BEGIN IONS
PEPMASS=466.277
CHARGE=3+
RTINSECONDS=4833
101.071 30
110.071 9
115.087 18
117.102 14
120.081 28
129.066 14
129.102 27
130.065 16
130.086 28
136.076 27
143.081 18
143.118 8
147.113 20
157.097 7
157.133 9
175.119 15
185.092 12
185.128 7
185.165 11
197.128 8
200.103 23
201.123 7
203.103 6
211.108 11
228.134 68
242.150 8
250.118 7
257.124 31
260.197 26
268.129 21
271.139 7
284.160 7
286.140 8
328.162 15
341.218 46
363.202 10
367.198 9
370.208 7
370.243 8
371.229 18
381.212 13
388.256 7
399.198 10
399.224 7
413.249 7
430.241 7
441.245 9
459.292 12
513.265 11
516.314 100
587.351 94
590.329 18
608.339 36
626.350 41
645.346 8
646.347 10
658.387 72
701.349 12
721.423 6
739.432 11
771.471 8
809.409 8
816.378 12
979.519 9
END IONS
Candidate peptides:
1. VQLPSTLAAGAQLK 99%
Formula: C62H109N17O19 | Calculated mass: 1395.8086 Da | Explained intensity: 73% | Bond coverage: 10 of 13 | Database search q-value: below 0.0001 | Taxon: Dicentrarchus labrax | Measured neutral mass: 1395.809 Da | Residues the ladder does not order: V1-Q2, P4-T6
Peak annotations: 101.07 -> immonium Q | 115.09 -> internal AA-CO | 129.07 -> internal AG | 129.10 -> y1-H2O | 130.09 -> y1-NH3 | 143.08 -> internal AA | 147.11 -> y1 | 157.10 -> internal PS-CO | 157.13 -> internal LA-CO | 185.09 -> internal PS | 185.13 -> internal LA | 200.10 -> internal AQ | 211.11 -> b2-NH3 | 228.13 -> b2 | 242.15 -> internal QL | 257.12 -> internal GAQ | 260.20 -> y2 | 268.13 -> internal PST-H2O | 271.14 -> internal AAGA | 286.14 -> internal PST | 328.16 -> internal AGAQ | 341.22 -> b3 | 370.21 -> internal GAQL | 370.24 -> y3-H2O | 371.23 -> y3-NH3 | 388.26 -> y3 | 399.22 -> internal LPST | 459.29 -> y4 | 516.31 -> y5 | 587.35 -> y6 | 608.34 -> b6-H2O | 626.35 -> b6 | 658.39 -> y7 | 721.42 -> b7-H2O | 739.43 -> b7 | 771.47 -> y8

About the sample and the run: Species of origin: Dicentrarchus labrax. Sample conditions: material: liver; time: 85 days of feeding. Proteolysis was carried out with trypsin. Acquisition was done on Q Exactive.